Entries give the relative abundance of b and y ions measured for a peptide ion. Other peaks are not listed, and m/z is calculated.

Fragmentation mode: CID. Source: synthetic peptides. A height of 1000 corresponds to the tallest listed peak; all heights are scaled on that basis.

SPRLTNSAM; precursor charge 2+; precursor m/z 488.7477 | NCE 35
150.058; 230 "y1"
185.092; 8 "b2"
221.095; 98 "y2"
278.166; 7 "b5^2"
308.127; 54 "y3"
335.188; 24 "b6^2"
341.193; 63 "b3"
378.704; 96 "b7^2"
396.705; 373 "y7^2"
414.222; 880 "b8^2"
422.170; 59 "y4"
445.232; 15 "y8^2"
454.277; 54 "b4"
523.218; 25 "y5"
555.325; 138 "b5"
636.302; 56 "y6"
669.368; 168 "b6"
756.400; 226 "b7"
792.403; 22 "y7"
827.437; 1000 "b8"
889.456; 1 "y8"

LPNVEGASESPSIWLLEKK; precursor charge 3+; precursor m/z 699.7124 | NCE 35
211.144; 9 "b2"
259.171; 4 "y4^2"
275.208; 58 "y2"
325.187; 26 "b3"
404.250; 23 "y3"
408.753; 9 "y6^2"
424.255; 92 "b4"
465.295; 10 "y7^2"
508.811; 7 "y8^2"
517.334; 59 "y4"
553.298; 106 "b5"
557.337; 190 "y9^2"
600.853; 182 "y10^2"
610.320; 34 "b6"
630.419; 60 "y5"
665.374; 71 "y11^2"
681.357; 311 "b7"
708.890; 63 "y12^2"
744.409; 83 "y13^2"
768.389; 40 "b8"
772.920; 559 "y14^2"
816.498; 146 "y6"
837.441; 1000 "y15^2"
886.975; 350 "y16^2"
897.431; 73 "b9"
929.582; 38 "y7"
943.997; 511 "y17^2"
976.012; 12 "b18^2"
984.463; 99 "b10"
992.523; 154 "y18^2"
1016.614; 30 "y8"
1081.516; 5 "b11"
1113.667; 111 "y9"
1168.548; 18 "b12"
1200.699; 50 "y10"
1281.632; 58 "b13"
1329.741; 6 "y11"
1416.773; 8 "y12"
1467.711; 16 "b14"
1487.810; 3 "y13"
1580.796; 5 "b15"
1673.875; 4 "y15"
1772.943; 1 "y16"

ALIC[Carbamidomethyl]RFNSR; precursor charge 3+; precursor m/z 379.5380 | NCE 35
175.119; 6 "y1"
185.128; 272 "b2"
262.135; 4 "y4^2"
262.151; 4 "y2"
298.213; 36 "b3"
307.676; 6 "b5^2"
340.185; 25 "y5^2"
376.194; 1 "y3"
420.201; 242 "y6^2"
438.231; 9 "b7^2"
458.243; 5 "b4"
476.743; 1000 "y7^2"
523.262; 4 "y4"
533.285; 36 "y8^2"
614.344; 1 "b5"

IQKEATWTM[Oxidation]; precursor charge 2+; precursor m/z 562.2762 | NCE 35
166.053; 87 "y1"
242.150; 380 "b2"
250.147; 3 "b4^2"
267.101; 438 "y2"
336.190; 1 "b6^2"
370.245; 44 "b3"
429.229; 5 "b7^2"
441.705; 11 "y7^2"
453.180; 380 "y3"
479.753; 43 "b8^2"
499.287; 130 "b4"
505.734; 178 "y8^2"
554.228; 512 "y4"
570.325; 168 "b5"
625.265; 74 "y5"
671.372; 321 "b6"
754.308; 158 "y6"
857.452; 352 "b7"
882.403; 1000 "y7"
958.499; 266 "b8"
1010.461; 60 "y8"

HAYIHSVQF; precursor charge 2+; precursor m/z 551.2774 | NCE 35
166.086; 16 "y1"
209.103; 78 "b2"
243.129; 1 "b4^2"
294.145; 124 "y2"
309.156; 1 "y5^2"
311.658; 25 "b5^2"
355.174; 69 "b6^2"
365.698; 5 "y6^2"
372.167; 28 "b3"
393.213; 19 "y3"
404.709; 113 "b7^2"
447.229; 6 "y7^2"
468.738; 1000 "b8^2"
480.245; 34 "y4"
485.251; 61 "b4"
617.304; 45 "y5"
622.310; 106 "b5"
709.342; 41 "b6"
730.388; 26 "y6"
808.410; 229 "b7"
893.452; 105 "y7"
936.469; 19 "b8"
964.489; 44 "y8"

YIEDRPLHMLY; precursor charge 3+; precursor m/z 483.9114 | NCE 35
182.081; 608 "y1"
277.155; 93 "b2"
282.136; 12 "y4^2"
295.165; 73 "y2"
339.166; 15 "b5^2"
387.204; 36 "y6^2"
387.693; 7 "b6^2"
406.197; 25 "b3"
426.206; 43 "y3"
444.235; 13 "b7^2"
465.255; 181 "y7^2"
512.764; 48 "b8^2"
521.224; 18 "b4"
522.768; 41 "y8^2"
563.265; 13 "y4"
578.284; 302 "b9^2"
587.290; 1000 "y9^2"
634.826; 504 "b10^2"
643.832; 118 "y10^2"
773.401; 5 "y6"
774.378; 2 "b6"
887.462; 2 "b7"
929.503; 1 "y7"
1155.562; 2 "b9"

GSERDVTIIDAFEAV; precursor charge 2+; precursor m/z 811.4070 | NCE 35
274.103; 5 "b3"
318.166; 55 "y3"
373.177; 8 "b7^2"
430.204; 17 "b4"
465.234; 123 "y4"
486.261; 16 "b9^2"
536.271; 80 "y5"
543.775; 28 "b10^2"
545.231; 27 "b5"
579.293; 233 "b11^2"
644.300; 307 "b6"
651.298; 379 "y6"
652.828; 220 "b12^2"
674.859; 11 "y12^2"
717.349; 478 "b13^2"
739.380; 266 "y13^2"
745.348; 203 "b7"
752.868; 1000 "b14^2"
764.383; 433 "y7"
782.896; 122 "y14^2"
858.432; 654 "b8"
877.467; 116 "y8"
971.516; 837 "b9"
978.514; 63 "y9"
1077.583; 16 "y10"
1086.543; 228 "b10"
1157.580; 350 "b11"
1192.610; 14 "y11"
1304.648; 289 "b12"
1348.711; 5 "y12"
1433.691; 47 "b13"
1504.728; 7 "b14"

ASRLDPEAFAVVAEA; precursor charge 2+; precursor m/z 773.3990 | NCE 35
219.098; 1 "y2"
290.135; 11 "y3"
315.178; 9 "b3"
385.196; 6 "b7^2"
389.203; 6 "y4"
428.262; 7 "b4"
488.271; 7 "y5"
494.248; 28 "b9^2"
529.767; 13 "b10^2"
543.289; 121 "b5"
559.309; 53 "y6"
579.301; 51 "b11^2"
628.835; 116 "b12^2"
640.341; 8 "b6"
664.354; 55 "b13^2"
706.377; 60 "y7"
728.875; 1000 "b14^2"
737.880; 54 "y14^2"
769.384; 1 "b7"
777.414; 2 "y8"
840.421; 44 "b8"
906.457; 4 "y9"
987.489; 122 "b9"
1003.509; 53 "y10"
1058.526; 13 "b10"
1118.536; 6 "y11"
1157.595; 23 "b11"
1231.620; 11 "y12"
1256.663; 61 "b12"
1327.700; 8 "b13"
1387.722; 1 "y13"